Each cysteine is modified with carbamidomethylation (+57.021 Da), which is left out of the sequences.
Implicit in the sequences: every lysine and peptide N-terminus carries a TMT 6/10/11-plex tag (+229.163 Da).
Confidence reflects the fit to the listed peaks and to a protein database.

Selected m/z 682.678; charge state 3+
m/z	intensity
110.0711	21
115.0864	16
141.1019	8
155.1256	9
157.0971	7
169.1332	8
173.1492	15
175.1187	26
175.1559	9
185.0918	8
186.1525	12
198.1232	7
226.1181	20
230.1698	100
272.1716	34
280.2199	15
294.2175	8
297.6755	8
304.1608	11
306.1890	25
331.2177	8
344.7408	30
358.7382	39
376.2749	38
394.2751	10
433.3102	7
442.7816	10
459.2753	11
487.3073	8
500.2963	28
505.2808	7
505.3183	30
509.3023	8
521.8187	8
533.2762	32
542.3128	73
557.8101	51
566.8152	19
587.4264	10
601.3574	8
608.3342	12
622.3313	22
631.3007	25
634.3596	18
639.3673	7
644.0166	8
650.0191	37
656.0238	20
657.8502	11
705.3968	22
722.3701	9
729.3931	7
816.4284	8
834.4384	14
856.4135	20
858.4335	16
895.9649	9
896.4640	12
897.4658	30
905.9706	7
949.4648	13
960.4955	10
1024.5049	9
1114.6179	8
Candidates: {"KEVS(ph)DDEAEEK": "99%"}
Mods: phosphorylation on S4 | Elemental formula: C75[13C]12H144N16[15N]3O34P | Backbone bonds with an ion: 8 of 10 | Protein match: Heat shock protein HSP 90-alpha (HSP90AA1, P07900) | Location: 228-238 | Protein's organism: Homo sapiens | Peptide ends: one end was not made by the enzyme
Ion assignments: tag ion (230.1698), b1^2+ (294.2175), b2^2+ (358.7382), y1 (376.2749), b4-H3PO4^2+ (442.7816), y2-H2O (487.3073), b5-H3PO4^2+ (500.2963), y2 (505.3183), b6-H3PO4^2+ (557.8101), b1 (587.4264), b7-H3PO4^2+ (622.3313), y3 (634.3596), parent-H3PO4^3+ (650.0191), b8-H3PO4^2+ (657.8502), y4 (705.3968), b9-H3PO4^2+ (722.3701), y5-H2O (816.4284), y5 (834.4384), y6 (949.4648), b6-H3PO4 (1114.6179)

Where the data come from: Source species: Homo sapiens. Conditions of this sample: strain: HuCCT1; material: biliary tract cancer cells; extract: IMAC phosphopeptide enrichment. The sample was digested using trypsin. The instrument was Q Exactive.